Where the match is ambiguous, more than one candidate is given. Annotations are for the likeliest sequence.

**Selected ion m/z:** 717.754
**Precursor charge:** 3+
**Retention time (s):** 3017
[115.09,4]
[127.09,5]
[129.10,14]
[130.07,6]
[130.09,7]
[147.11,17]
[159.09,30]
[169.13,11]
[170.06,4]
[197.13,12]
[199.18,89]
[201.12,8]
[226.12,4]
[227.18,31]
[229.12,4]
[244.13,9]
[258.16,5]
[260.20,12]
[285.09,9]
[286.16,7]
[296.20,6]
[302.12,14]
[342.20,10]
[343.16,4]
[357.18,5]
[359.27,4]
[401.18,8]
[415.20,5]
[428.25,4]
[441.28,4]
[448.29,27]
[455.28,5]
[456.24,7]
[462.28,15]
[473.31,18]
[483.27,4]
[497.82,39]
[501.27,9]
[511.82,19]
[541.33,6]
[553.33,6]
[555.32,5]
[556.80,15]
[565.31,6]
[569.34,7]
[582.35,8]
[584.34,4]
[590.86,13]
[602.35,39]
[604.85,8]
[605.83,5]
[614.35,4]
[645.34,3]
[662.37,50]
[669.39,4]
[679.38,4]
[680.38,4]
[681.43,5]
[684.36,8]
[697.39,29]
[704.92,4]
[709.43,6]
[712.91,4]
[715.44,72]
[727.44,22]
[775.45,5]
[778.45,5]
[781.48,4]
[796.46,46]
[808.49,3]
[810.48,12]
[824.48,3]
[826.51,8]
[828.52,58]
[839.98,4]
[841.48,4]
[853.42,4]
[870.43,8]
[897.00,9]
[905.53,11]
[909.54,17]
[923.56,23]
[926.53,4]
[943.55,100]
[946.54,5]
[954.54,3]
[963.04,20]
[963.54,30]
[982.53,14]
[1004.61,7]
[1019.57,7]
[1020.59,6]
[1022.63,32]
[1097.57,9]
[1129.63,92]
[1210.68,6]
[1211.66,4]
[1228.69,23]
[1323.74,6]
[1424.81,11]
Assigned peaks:
* 147.11 = y1
* 260.20 = y2
* 359.27 = y3
* 473.31 = y4
* 602.35 = y5
* 715.44 = y6
* 828.52 = y7
* 943.55 = y8
* 1129.63 = y9
* 565.31 = y9^2
* 1228.69 = y10
* 1424.81 = y12
* 712.91 = y12^2
* 841.48 = y14^2
* 905.53 = y15^2
* 963.04 = y16^2
* 1019.57 = y17^2
* 227.18 = b2
* 342.20 = b3
* 727.44 = b6
* 923.56 = b8
* 462.28 = b8^2
* 1022.63 = b9
* 511.82 = b9^2
* 604.85 = b10^2
* 1323.74 = b11
* 662.37 = b11^2
* 775.45 = b13^2
* 839.98 = b14^2
* 897.00 = b15^2
* 946.54 = b16^2
* 129.10 = y1-H2O
* 130.09 = y1-NH3
* 584.34 = y5-H2O
* 926.53 = y8-NH3
* 556.80 = y9-NH3^2
* 1210.68 = y10-H2O
* 1211.66 = y10-NH3
* 954.54 = y16-NH3^2
* 709.43 = b6-H2O
* 1004.61 = b9-H2O
* 199.18 = a2
* 169.13 = internal PV-CO
* 197.13 = internal PV
* 201.12 = internal ID-CO
* 229.12 = internal ID
* 244.13 = internal DK
* 258.16 = internal VW-CO
* 286.16 = internal VW
* 296.20 = internal PVV
* 302.12 = internal WD
* 343.16 = internal ENV
* 357.18 = internal LEN
* 401.18 = internal VWD
* 415.20 = internal WDI
* 501.27 = internal DKKE
* 159.09 = imm W
* 963.54 = y16^2 iso1
Putative peptide: IIDKKEPVVWDILENVLK
Confidence in the match: almost certain
Modified residues: none | Monoisotopic mass: 2150.2351 Da | Bond coverage: 15 of 17 | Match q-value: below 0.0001 | From protein: DNA-directed RNA polymerase subunit beta' (rpoC, F0RA29) | Position in protein: 417-434 | Taxon: Cellulophaga lytica | Order not shown by the fragments: K5-E6, P7-V8

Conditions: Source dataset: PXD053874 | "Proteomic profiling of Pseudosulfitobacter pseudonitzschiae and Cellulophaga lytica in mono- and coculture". Species in the dataset: Cellulophaga lytica and Pseudosulfitobacter pseudonitzschiae. Sample conditions: material: cells from agar colonies; medium: RMAR agar (1.2% agar). The protease here was trypsin. Instrument: Orbitrap Exploris 480 (fragmentation by HCD).